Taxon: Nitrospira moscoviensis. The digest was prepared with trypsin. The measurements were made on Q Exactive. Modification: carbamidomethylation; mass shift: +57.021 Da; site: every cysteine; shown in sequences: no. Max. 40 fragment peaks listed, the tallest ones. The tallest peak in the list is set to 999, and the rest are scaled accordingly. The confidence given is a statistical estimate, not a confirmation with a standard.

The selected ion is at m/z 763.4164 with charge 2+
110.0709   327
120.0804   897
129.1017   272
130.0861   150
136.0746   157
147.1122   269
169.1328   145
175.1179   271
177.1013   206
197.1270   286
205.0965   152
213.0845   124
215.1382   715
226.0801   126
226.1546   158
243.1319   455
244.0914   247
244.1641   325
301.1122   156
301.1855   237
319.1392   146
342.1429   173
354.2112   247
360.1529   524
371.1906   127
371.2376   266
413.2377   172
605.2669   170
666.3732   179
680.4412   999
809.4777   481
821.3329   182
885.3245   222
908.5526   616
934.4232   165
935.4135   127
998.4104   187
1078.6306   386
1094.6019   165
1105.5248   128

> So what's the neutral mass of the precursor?
In daltons, 1524.818, from (m/z − 1.00728) × 2.

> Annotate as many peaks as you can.
120.0804 → Imm-F
175.1179 → y1
177.1013 → a2
205.0965 → b2
301.1122 → internal-NEG
319.1392 → b3
354.2112 → y3-NH3
371.2376 → y3
680.4412 → y6
809.4777 → y7
908.5526 → y8

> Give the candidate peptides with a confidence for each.
GFNEGLVEPVLPVR (prob. 0.99)

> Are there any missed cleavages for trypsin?
No site was missed.

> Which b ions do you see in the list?
b2 and b3.